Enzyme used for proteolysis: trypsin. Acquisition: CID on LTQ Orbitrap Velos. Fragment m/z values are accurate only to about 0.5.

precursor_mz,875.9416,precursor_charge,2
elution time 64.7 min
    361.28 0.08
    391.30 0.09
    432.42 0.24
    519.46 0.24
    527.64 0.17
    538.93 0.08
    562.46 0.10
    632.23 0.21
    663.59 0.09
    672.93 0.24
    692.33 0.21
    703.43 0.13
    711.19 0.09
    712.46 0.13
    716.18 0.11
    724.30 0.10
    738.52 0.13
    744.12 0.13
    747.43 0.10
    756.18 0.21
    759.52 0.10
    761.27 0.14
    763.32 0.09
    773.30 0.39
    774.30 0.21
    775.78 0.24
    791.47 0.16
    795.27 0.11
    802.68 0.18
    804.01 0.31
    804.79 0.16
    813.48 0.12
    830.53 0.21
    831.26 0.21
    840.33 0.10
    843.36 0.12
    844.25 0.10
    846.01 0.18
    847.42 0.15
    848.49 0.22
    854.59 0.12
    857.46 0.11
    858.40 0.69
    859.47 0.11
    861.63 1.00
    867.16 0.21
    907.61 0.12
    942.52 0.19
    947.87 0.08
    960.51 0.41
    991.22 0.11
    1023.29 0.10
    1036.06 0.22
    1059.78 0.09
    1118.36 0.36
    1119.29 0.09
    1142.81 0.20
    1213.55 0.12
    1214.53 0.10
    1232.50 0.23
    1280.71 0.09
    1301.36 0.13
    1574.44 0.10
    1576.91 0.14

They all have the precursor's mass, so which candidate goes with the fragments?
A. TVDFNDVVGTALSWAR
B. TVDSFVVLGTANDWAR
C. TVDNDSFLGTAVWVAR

A. Matches (b and y ions) = 15 for A, 4 for B and 6 for C.

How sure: very high
Peak annotations:
mz,ion
432.42,y3
519.46,y4
632.23,y5
703.43,y6
861.63,y8
960.51,y9
1059.78,y10
692.33,b6
791.47,b7
1232.50,b12
1576.91,b15
942.52,y9-H2O
773.30,b7-H2O
763.32,a7
867.16,parent-H2O^2